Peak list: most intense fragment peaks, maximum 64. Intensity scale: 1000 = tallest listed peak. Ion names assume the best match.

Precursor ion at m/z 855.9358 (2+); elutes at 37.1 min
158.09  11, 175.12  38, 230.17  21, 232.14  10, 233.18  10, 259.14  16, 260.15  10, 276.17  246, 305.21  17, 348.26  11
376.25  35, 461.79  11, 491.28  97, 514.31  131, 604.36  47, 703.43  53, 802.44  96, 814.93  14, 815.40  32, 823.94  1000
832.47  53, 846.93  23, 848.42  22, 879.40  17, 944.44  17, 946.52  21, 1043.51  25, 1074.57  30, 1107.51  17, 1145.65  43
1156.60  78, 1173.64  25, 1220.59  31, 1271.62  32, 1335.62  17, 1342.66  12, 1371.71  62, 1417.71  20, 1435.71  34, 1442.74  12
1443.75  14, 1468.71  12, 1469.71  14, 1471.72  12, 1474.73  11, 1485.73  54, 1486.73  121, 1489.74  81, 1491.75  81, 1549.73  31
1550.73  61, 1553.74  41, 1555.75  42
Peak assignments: 175.12 = y1 +R, 276.17 = y2 +T, 879.40 = y7, 1107.51 = y9 +VE, 1220.59 = y10 +I, 1335.62 = y11 +D, 376.25 = b1 +[TMTpro]-A, 491.28 = b2 +D, 604.36 = b3 +I, 703.43 = b4 +V, 832.47 = b5 +E, 946.52 = b6 +N, 1074.57 = b7 +Q, 1173.64 = b8 +V, 1435.71 = b10 +M[Oxidation]D, 158.09 = y1-17, 259.14 = y2-17, 815.40 = y7-64, 944.44 = y8-64, 1043.51 = y9-64, 1156.60 = y10-64, 1271.62 = y11-64, 1371.71 = b10-64, 1417.71 = b10-18, 348.26 = a1, 1145.65 = a8, 823.94 = precursor-64^2, 846.93 = precursor-18^2, 305.21 = whole tag
Call: [TMTpro]-ADIVENQVM[Oxidation]DTR (99%)
Modified residues: a TMTpro tag on the N-terminus and oxidation on M9; Monoisotopic mass: 1709.8579 Da; From protein: Glutathione S-transferase Mu 1 (Gstm1, P10649); Species: Mus musculus; Residues whose order the peaks leave open: M9-D10

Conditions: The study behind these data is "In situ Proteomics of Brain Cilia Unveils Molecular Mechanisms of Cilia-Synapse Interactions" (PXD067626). The biological source of the sample is Mus musculus. Streptavidin bead enrichment of biotinylated proteins, on-bead trypsin digestion, TMTpro labelling, pooling, high-pH reversed-phase fractionation (6 or 12 fractions); nanoLC on Accucore C18 with FAIMS on Orbitrap Exploris 480 or Ascend, HCD MS2. Conditions of this sample: extract: streptavidin-enriched biotinylated proteins; fraction: fraction 4. Peptides were generated by digestion with trypsin. The peptide ions were fragmented by HCD.